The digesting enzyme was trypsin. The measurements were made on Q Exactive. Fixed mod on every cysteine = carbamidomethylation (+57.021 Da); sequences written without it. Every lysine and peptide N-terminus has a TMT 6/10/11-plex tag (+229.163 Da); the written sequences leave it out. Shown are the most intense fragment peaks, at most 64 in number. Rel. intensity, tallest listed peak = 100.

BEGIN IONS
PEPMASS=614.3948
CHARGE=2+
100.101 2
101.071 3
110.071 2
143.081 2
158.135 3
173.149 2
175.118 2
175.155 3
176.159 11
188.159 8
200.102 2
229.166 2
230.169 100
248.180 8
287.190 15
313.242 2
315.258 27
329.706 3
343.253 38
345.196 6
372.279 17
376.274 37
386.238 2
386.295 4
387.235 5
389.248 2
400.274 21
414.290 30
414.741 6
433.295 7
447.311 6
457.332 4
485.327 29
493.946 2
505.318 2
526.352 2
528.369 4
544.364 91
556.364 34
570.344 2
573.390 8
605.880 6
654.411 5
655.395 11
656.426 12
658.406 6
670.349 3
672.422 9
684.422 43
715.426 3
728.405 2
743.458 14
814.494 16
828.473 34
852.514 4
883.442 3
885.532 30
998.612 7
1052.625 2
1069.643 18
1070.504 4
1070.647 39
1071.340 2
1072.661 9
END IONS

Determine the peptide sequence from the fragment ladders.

Precursor record: m/z 614.3948 | charge 2+ | neutral mass 1226.775 Da.

y series (read from the C-terminus; start 19.018, water plus a proton):
y1 376.274: +357.256 = K(+229.16)
y2 447.311: +71.037 = A
y3 544.364: +97.053 = P
y4 672.422: +128.058 = Q
y5 743.458: +71.036 = A
y6 814.494: +71.036 = A
y7 885.532: +71.038 = A
Whole peptide (MH+) minus the last y ion: 342.25 = L/I with the terminal +229.16

We read the b series from the N-terminus, starting from a proton (1.007):
b1 343.253: +342.246 = L/I with the terminal +229.16
b2 414.290: +71.037 = A
b3 485.327: +71.037 = A
b4 556.364: +71.037 = A
b5 684.422: +128.058 = Q
b7 852.514: +168.092 = maybe A + P; order not shown
Remainder from the last b ion to MH+ minus water: 357.26 = K(+229.16)

Spectrum assigned to IAAAQPAK (calc. 1226.775 Da). The steps do not tell L from I, so the letters chosen there are not shown by the ladders.

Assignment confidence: 99%
Fragment matches:
Imm-Q: 101.07
AA internal: 143.08
AQ internal: 200.10
cleaved tag: 230.17
a1: 315.26
b1: 343.25
y1: 376.27
a2: 386.30
b2: 414.29
y2: 447.31
a3: 457.33
b3: 485.33
y3-18: 526.35
a4: 528.37
y3: 544.36
b4: 556.36
parent-17^2+: 605.88
y4-18: 654.41
y4-17: 655.40
a5: 656.43
y4: 672.42
b5: 684.42
y5: 743.46
y6: 814.49
b7: 852.51
y7: 885.53